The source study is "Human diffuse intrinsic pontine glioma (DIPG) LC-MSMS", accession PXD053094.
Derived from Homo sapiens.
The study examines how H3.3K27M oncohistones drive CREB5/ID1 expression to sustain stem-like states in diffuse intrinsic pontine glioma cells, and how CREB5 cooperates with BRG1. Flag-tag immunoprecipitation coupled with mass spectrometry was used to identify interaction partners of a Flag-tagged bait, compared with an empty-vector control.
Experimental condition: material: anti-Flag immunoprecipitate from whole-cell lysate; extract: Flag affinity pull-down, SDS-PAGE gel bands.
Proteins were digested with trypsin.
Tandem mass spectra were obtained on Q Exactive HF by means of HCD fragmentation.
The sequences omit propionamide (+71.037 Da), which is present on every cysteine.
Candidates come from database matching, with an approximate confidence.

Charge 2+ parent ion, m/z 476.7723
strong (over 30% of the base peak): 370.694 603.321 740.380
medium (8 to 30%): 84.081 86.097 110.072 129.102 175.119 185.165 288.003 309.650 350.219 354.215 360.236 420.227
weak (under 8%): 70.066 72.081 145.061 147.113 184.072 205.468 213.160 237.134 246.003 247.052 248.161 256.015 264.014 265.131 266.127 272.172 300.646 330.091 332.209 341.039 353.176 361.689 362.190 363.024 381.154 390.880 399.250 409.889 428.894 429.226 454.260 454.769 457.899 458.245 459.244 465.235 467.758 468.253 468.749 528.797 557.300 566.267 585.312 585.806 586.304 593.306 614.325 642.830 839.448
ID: IVHQDGKR
Certainty: almost certain
Chemical formula: C40H69N15O12
Monoisotopic mass: 951.5250 Da
Share of listed intensity explained: 67%
Bonds covered: 5 of 7
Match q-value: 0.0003
From protein: Isoform 2 of Dedicator of cytokinesis protein 7 (DOCK7, Q96N67-2)
Neutral mass: 951.530 Da
Stretches of unproven order: Q4-D5, G6-K7
Interpreted peaks: {"370.69": "y6^2", "740.38": "y6", "603.32": "y5", "110.07": "immonium H", "185.17": "a2", "86.10": "immonium L/I", "175.12": "y1", "420.23": "y7^2", "360.24": "y3", "350.22": "b3", "84.08": "immonium K-NH3", "468.25": "precursor-NH3^2", "72.08": "immonium V", "213.16": "b2", "237.13": "int VH", "266.13": "int HQ", "381.15": "int HQD", "839.45": "y7", "361.69": "y6-H2O^2", "585.31": "y5-H2O", "593.31": "b5", "332.21": "b3-H2O"}